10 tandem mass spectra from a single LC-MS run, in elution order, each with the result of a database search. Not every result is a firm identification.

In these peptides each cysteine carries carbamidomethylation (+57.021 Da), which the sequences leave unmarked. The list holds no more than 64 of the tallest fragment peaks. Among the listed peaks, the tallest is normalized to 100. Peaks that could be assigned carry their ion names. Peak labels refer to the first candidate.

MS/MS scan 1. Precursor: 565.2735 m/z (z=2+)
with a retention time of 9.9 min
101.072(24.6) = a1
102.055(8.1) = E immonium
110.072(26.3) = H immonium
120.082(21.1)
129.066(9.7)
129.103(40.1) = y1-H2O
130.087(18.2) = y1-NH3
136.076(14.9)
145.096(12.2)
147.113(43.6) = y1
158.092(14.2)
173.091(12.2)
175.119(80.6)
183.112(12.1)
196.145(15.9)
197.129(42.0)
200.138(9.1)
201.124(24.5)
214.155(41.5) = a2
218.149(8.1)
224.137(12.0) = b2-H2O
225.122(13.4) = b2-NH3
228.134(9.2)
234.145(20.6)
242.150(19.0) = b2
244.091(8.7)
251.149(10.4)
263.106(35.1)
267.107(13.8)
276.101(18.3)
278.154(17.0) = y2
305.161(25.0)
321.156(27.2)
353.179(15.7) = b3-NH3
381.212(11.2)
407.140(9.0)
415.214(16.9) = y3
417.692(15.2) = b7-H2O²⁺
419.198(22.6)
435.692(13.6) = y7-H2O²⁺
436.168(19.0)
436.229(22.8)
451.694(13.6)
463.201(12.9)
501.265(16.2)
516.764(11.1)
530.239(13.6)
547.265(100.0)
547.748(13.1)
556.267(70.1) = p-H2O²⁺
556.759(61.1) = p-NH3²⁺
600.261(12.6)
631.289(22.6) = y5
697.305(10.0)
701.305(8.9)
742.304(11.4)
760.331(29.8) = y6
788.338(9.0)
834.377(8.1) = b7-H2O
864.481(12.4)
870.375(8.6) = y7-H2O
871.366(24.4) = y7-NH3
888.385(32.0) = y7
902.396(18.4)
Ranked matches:
1) QIQESEHMK	probable, 90%
PTMs: none
Molecular formula: C46H76N14O17S
Matched intensity: 42%
Cleavages seen: 6 of 8

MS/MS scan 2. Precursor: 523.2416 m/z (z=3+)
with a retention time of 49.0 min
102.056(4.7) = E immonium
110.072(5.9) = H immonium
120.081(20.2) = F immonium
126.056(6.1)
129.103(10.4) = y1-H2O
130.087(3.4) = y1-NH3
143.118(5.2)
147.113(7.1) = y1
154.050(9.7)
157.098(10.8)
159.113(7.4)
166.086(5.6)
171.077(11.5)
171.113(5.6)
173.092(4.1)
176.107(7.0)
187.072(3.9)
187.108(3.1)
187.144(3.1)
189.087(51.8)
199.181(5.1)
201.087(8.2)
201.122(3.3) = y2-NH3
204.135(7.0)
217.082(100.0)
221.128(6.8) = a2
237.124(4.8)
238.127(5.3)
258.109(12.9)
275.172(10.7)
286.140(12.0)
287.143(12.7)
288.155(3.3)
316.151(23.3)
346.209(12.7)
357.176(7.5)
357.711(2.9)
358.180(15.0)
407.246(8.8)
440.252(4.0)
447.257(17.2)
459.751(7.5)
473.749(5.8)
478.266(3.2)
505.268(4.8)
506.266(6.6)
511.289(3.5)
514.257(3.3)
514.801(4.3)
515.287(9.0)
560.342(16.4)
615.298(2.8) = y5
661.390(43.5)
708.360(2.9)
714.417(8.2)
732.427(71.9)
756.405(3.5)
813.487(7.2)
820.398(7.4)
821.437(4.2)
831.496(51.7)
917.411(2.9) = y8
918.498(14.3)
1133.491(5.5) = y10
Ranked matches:
1) FTSVTDSSQMEHAK	probable, 90%
PTMs: none
Molecular formula: C65H102N18O25S
Matched intensity: 10%
Cleavages seen: 4 of 13
Probable second peptide in the scan: KPLETPSFK/2 at m/z 523.80, with y4 478.266, y6 708.360, y7 821.437, y8 918.498

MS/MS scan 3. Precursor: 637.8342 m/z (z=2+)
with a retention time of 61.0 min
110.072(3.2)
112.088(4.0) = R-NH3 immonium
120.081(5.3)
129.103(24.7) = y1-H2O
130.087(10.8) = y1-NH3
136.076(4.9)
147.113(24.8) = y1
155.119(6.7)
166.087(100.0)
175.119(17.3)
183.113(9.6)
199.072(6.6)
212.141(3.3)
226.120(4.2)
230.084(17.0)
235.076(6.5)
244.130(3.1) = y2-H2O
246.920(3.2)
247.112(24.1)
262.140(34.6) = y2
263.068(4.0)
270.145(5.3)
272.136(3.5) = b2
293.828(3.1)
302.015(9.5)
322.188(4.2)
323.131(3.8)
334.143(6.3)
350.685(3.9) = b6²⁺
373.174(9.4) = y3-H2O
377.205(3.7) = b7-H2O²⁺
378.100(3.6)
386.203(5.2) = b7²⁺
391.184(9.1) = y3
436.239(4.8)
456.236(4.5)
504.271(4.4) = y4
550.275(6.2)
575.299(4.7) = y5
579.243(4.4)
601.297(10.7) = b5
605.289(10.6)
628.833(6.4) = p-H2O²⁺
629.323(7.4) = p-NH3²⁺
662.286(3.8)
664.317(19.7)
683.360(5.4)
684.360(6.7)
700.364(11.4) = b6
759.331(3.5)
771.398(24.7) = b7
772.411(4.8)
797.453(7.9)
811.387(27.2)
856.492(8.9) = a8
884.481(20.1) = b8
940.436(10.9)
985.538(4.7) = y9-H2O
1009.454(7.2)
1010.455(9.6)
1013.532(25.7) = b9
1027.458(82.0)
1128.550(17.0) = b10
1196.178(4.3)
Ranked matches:
1) RDTVEVALEDK	secure, 99%
PTMs: none
Molecular formula: C53H91N15O21
Matched intensity: 37%
Cleavages seen: 7 of 10

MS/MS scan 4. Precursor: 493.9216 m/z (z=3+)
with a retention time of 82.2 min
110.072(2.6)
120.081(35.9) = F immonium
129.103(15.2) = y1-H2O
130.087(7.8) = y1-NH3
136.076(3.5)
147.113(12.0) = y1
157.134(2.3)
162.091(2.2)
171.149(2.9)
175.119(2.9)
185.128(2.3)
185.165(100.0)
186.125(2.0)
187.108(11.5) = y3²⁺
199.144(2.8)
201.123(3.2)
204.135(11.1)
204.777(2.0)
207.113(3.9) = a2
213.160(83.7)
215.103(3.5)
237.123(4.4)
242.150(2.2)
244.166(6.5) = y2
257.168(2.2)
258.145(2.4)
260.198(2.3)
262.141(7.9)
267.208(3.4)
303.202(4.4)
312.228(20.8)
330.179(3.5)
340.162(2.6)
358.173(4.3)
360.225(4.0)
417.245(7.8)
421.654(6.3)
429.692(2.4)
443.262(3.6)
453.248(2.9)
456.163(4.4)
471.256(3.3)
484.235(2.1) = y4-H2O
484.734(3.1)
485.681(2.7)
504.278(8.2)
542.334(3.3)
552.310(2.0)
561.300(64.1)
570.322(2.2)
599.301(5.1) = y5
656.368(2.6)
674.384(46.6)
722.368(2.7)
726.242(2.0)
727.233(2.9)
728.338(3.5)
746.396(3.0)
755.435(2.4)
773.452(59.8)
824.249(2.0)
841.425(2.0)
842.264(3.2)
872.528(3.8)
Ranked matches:
1) FSSGLFNKPEEPK	probable, 90%
PTMs: none
Molecular formula: C68H102N16O21
Matched intensity: 16%
Cleavages seen: 4 of 12
Probable second peptide in the scan: LVVLGSGGVGK/2 at m/z 493.31, with y2 204.135, b2 213.160, y3 303.202, b3 312.228, y4 360.225, y5 417.245, y6 504.278, y7 561.300, y8 674.384, y9 773.452

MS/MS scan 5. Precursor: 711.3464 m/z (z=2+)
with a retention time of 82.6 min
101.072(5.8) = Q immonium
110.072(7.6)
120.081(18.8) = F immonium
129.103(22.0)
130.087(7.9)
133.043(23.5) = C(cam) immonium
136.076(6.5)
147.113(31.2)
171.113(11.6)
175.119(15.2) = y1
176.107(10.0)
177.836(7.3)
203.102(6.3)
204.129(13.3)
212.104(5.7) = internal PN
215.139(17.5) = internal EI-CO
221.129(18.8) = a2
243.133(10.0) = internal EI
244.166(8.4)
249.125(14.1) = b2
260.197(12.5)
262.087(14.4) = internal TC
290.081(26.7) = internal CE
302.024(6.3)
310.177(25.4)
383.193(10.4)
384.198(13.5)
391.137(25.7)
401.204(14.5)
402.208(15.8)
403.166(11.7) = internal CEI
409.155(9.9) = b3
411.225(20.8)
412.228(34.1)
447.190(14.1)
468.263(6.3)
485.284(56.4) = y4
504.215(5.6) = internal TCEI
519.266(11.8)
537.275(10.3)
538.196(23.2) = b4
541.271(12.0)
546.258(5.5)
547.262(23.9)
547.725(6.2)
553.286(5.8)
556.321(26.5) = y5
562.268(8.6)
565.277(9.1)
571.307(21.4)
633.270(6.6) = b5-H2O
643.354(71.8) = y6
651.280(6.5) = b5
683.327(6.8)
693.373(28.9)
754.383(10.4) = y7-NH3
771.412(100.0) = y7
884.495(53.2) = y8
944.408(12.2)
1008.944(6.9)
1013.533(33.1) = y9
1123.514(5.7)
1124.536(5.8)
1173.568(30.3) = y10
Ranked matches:
1) FTCEIQSAPNVR	secure, 99%
PTMs: only the fixed ones
Molecular formula: C60H96N18O20S
Matched intensity: 55%
Cleavages seen: 8 of 11

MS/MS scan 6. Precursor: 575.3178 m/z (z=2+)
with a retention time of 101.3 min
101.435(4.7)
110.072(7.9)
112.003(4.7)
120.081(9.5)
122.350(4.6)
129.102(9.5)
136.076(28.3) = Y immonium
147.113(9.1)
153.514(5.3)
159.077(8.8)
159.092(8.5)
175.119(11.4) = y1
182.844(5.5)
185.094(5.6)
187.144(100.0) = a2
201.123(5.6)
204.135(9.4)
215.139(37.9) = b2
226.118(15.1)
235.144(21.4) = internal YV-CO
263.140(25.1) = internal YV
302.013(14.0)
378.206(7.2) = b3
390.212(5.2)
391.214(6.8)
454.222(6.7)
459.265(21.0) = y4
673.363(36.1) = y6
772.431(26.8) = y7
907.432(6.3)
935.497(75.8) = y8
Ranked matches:
1) TIYVVDNGLR	secure, 99%
PTMs: none
Molecular formula: C51H84N14O16
Matched intensity: 72%
Cleavages seen: 5 of 9

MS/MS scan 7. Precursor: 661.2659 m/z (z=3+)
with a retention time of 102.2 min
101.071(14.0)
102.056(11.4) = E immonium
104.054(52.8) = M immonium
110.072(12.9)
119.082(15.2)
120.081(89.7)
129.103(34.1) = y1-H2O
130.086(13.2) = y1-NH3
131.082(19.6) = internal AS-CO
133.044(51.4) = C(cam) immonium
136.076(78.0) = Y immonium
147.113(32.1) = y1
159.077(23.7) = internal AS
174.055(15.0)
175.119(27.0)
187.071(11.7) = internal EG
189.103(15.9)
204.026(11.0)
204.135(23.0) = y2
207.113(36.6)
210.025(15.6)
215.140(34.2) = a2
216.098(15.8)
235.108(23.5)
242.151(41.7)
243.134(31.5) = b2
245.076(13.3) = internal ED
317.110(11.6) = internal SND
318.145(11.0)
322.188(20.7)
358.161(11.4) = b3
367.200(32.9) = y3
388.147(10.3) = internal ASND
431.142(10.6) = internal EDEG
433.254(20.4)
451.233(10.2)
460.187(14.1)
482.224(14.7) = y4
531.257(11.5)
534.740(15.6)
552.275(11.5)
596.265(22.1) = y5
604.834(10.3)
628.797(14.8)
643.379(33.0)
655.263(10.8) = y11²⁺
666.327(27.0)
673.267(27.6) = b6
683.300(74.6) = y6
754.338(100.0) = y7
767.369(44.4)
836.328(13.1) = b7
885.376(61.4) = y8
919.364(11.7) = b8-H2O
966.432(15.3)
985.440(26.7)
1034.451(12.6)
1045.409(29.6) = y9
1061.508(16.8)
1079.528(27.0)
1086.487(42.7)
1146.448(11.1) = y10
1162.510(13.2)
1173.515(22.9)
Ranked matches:
1) LEDEGEYTCMASNDYGK	secure, 99%
PTMs: only the fixed ones
Molecular formula: C81H120N20O34S2
Matched intensity: 54%
Cleavages seen: 13 of 16

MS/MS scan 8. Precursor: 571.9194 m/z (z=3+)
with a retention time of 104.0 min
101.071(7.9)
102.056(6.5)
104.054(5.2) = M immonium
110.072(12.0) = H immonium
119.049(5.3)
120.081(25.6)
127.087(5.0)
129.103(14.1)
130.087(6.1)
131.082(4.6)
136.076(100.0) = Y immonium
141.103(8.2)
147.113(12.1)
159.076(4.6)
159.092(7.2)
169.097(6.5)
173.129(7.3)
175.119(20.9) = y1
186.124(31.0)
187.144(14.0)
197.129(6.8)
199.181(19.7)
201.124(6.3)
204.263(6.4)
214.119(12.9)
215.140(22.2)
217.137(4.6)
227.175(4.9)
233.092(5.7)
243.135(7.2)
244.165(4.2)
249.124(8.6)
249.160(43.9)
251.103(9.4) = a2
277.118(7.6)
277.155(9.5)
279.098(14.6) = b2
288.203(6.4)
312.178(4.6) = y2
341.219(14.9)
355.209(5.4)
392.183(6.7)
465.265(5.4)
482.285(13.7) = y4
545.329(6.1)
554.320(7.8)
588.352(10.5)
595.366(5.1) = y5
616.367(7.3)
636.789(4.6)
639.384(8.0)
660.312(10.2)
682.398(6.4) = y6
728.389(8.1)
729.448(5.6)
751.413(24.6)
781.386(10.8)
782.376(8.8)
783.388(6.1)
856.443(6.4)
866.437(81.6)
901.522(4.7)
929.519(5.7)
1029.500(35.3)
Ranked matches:
1) YDVM[+15.9949]NDMM[+15.9949]SLGIHR	outside chance, 35%
2) YDVMNDM[+15.9949]M[+15.9949]SLGIHR	outside chance, 30%
3) YDVM[+15.9949]NDM[+15.9949]MSLGIHR	outside chance, 25%
These differ only in where the modification sits.
Probable second peptide in the scan: IYDYNSVIR/2 at m/z 571.80, with b2 277.155, y2 288.203, b3 392.183, y6 751.413, y7 866.437, y8 1029.500

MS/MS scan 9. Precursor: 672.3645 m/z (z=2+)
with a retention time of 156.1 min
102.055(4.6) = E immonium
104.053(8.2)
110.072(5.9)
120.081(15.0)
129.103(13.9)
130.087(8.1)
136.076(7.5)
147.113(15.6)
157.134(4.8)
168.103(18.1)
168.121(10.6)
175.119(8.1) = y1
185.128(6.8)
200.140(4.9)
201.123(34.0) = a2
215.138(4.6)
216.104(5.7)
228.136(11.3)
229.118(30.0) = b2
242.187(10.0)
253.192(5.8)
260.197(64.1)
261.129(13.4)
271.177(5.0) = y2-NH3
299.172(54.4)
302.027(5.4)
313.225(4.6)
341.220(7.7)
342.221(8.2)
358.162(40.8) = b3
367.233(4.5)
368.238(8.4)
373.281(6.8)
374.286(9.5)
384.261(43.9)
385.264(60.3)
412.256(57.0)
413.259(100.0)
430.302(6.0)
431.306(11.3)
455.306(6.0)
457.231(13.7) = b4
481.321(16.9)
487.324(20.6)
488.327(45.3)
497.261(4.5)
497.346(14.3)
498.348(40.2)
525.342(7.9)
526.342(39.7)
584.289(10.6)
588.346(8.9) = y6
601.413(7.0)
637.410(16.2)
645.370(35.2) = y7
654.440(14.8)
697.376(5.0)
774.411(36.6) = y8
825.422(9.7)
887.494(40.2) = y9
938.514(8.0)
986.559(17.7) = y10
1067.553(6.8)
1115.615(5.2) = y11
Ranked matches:
1) DLEVLEGGAATLR	secure, 99%
PTMs: none
Molecular formula: C57H98N16O21
Matched intensity: 24%
Cleavages seen: 7 of 12

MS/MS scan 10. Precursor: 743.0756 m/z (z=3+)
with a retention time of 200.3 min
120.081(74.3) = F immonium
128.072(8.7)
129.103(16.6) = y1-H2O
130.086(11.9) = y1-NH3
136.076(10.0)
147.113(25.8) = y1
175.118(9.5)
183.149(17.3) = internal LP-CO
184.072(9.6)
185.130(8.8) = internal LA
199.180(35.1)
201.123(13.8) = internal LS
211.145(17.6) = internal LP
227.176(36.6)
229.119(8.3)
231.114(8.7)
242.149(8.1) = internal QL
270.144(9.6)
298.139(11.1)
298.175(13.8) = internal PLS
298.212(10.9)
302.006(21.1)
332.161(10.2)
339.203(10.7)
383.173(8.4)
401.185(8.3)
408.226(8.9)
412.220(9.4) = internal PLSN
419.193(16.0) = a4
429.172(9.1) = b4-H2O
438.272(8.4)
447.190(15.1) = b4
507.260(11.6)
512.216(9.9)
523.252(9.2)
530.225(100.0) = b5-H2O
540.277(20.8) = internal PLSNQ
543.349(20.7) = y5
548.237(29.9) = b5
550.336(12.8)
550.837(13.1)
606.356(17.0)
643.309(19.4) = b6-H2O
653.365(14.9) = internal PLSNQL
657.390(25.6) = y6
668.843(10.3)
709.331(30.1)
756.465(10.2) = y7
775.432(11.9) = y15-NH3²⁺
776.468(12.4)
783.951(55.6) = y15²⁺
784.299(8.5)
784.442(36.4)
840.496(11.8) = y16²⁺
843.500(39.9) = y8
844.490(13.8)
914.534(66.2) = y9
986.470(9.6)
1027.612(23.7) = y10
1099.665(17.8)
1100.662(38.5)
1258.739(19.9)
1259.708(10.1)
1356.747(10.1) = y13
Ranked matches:
1) [-17.0265]-QSTFTLPLSNQLASVNPSLVK	probable, 90%
PTMs: cyclisation to pyroglutamate on the N-terminus
Molecular formula: C100H163N25O32
Matched intensity: 58%
Cleavages seen: 11 of 20

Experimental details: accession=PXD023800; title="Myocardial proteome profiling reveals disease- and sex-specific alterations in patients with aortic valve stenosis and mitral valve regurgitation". The specimen is from Homo sapiens. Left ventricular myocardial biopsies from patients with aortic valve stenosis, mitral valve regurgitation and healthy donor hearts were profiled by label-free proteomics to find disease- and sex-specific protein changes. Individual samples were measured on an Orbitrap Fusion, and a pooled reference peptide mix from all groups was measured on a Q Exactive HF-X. Experimental condition: run type: pooled QC; method: Q Exactive HF-X, label-free data-dependent acquisition, unfractionated. The proteins underwent trypsin digestion. Fragmentation = HCD.